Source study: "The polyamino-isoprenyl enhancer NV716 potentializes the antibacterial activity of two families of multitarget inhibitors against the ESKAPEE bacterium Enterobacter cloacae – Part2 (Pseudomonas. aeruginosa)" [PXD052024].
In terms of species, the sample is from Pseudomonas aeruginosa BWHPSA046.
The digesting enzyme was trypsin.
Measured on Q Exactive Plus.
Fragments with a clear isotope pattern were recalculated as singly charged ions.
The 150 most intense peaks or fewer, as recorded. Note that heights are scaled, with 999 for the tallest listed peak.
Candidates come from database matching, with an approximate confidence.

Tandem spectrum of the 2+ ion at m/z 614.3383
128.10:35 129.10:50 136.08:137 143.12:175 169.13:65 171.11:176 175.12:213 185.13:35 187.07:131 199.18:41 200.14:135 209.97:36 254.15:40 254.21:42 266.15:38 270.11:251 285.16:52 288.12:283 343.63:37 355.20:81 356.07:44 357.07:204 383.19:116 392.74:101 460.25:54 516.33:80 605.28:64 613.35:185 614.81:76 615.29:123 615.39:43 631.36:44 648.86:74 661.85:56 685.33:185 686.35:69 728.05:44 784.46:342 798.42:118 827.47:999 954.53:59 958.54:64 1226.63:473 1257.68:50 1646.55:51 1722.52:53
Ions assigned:
y1 175.12
y4 516.33
y5 631.36
y7 827.47
b2 187.07
b3 288.12
b3-H2O 270.11
b4-H2O 383.19
Interpretation: GETLPVDLK(carb)GR
Certainty: very likely
Molecular formula: C52H90N16O18 | Precursor error: +0.1 ppm | Cleavages seen: 6 of 10 | Measured neutral mass: 1226.662 Da | Order not fixed by the main ion series: G1-E2, P5-V6, L8-G10